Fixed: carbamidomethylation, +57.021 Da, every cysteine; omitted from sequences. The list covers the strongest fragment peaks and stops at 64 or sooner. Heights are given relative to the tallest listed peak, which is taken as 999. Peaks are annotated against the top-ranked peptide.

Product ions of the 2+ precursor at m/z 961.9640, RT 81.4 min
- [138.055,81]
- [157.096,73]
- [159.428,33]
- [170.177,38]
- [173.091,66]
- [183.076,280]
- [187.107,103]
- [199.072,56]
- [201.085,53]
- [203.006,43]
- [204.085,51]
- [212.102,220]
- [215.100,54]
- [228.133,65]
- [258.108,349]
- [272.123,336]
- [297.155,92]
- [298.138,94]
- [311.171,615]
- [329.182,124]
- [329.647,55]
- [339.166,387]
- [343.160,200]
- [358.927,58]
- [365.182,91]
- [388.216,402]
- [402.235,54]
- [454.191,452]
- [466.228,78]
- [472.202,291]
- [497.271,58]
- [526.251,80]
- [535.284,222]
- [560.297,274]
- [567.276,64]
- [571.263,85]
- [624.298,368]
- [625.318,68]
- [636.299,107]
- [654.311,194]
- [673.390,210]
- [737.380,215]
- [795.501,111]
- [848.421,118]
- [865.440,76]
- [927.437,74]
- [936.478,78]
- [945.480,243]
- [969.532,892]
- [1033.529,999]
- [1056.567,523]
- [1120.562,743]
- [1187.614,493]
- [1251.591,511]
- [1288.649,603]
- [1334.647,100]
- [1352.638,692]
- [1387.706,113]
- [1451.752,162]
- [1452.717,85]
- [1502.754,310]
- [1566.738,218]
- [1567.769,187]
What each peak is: y3 +M(+15.99)AK = 365.18 | y4 +T = 466.23 | y5 +T = 567.28 | y6 +G = 624.30 | y7 +L = 737.38 | y8 +Q = 865.44 | y9 +A = 936.48 | y10 +P = 1033.53 | y11 +S = 1120.56 | y12 +M = 1251.59 | y13 +T = 1352.64 | y15 +DV = 1566.74 | b2 +EA = 201.09 | b3 +G = 258.11 | b5 +VD = 472.20 | b6 +V = 571.26 | y6-CH4SO = 560.30 | y8-NH3 = 848.42 | y10-CH4SO = 969.53 | y11-CH4SO = 1056.57 | y13-CH4SO = 1288.65 | y13-H2O = 1334.65 | y14-CH4SO = 1387.71 | b2-H2O = 183.08 | b4-H2O = 339.17 | b5-H2O = 454.19 | b7-H2O = 654.31 | a2 = 173.09 | int. GV = 157.10 | int. VD-CO = 187.11 | int. VD = 215.10 | int. AGV = 228.13 | int. GVD = 272.12 | int. PAQ = 297.16 | int. AGVD = 343.16
Best candidate: EAGVDVTMSPAQLGTTM(+15.99)AK, probability 99%
Molecular formula: C79H135N21O30S2
Precursor mass error: +0.5 ppm
Explained intensity: 69%
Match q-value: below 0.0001
Organism: Mytilus edulis
Order not shown by the fragments: E1-A2, M17-K19

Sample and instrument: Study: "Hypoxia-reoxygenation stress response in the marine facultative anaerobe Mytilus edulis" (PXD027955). Source organism: Mytilus edulis. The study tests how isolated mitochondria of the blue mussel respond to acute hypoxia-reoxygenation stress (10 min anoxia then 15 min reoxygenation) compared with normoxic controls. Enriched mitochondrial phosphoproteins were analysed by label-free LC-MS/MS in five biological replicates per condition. Recorded for this sample: material: digestive gland mitochondria; extract: phosphoprotein enrichment; treatment: normoxic control. Enzymatic digestion was performed using trypsin. The measurements were made on Q Exactive.